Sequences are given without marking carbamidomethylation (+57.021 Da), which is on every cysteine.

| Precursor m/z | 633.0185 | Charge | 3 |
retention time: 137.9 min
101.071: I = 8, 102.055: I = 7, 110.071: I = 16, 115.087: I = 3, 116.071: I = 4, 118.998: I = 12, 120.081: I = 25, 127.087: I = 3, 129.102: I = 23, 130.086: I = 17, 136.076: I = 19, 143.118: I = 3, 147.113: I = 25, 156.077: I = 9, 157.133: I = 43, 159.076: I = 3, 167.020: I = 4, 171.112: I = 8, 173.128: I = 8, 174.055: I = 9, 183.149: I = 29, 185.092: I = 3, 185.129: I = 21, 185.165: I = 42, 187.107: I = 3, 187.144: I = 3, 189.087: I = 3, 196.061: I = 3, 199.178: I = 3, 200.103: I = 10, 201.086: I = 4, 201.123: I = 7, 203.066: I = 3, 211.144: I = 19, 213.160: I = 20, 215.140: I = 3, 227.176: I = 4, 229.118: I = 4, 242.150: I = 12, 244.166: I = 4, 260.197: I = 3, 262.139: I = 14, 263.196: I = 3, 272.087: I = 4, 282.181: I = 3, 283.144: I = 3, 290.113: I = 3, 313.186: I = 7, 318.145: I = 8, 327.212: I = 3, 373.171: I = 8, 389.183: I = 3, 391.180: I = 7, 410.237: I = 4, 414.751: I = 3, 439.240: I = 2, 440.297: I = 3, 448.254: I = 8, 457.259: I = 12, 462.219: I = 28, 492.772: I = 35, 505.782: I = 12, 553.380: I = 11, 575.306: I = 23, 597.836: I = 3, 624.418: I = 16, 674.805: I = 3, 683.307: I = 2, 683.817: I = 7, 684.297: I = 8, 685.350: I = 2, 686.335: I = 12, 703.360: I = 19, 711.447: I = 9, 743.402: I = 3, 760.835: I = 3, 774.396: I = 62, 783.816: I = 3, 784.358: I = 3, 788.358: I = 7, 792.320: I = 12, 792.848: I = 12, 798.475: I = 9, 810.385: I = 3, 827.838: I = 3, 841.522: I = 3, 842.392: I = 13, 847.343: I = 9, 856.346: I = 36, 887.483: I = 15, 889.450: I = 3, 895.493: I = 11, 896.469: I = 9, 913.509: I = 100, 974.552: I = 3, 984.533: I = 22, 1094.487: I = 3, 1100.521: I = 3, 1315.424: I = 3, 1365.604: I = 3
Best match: VARLLASSDPLAQIAEDK (very high)
Modified residues: none; Formula: C82H141N23O28; Calculated monoisotopic mass: 1896.0316 Da; Explained intensity: 65%; Bond coverage: 16 of 17; Protein match: Mannose-6-phosphate isomerase (MPI, P34949); Organism: Homo sapiens; Measured neutral mass: 1896.034 Da; Order taken from the database: V1-A2
Peak labels: 101.071 = immonium Q | 102.055 = immonium E | 129.102 = y1-H2O | 130.086 = y1-NH3 | 143.118 = a2 | 147.113 = y1 | 157.133 = internal LA-CO | 159.076 = internal AS | 171.112 = b2 | 183.149 = internal PL-CO | 185.129 = internal LA | 199.178 = internal LL-CO | 200.103 = internal AQ | 201.086 = internal AE | 203.066 = internal SD | 211.144 = internal PL | 227.176 = internal LL | 242.150 = internal QI | 262.139 = y2 | 282.181 = internal PLA | 313.186 = internal LAQ | 327.212 = b3 | 373.171 = y3-H2O | 391.180 = y3 | 410.237 = internal PLAQ | 440.297 = b4 | 448.254 = b9-H2O++ | 457.259 = b9++ | 462.219 = y4 | 492.772 = y9++ | 505.782 = b10++ | 553.380 = b5 | 575.306 = y5 | 597.836 = b12++ | 624.418 = b6 | 685.350 = y6-H2O | 686.335 = y6-NH3 | 703.360 = y6 | 711.447 = b7 | 774.396 = y7 | 798.475 = b8 | 887.483 = y8 | 895.493 = b9-H2O | 896.469 = b9-NH3 | 913.509 = b9 | 984.533 = y9

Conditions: The sample derives from Homo sapiens. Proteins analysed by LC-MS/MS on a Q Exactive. Sample details: method: Q Exactive, LC-MS/MS. Fragmentation was carried out by HCD.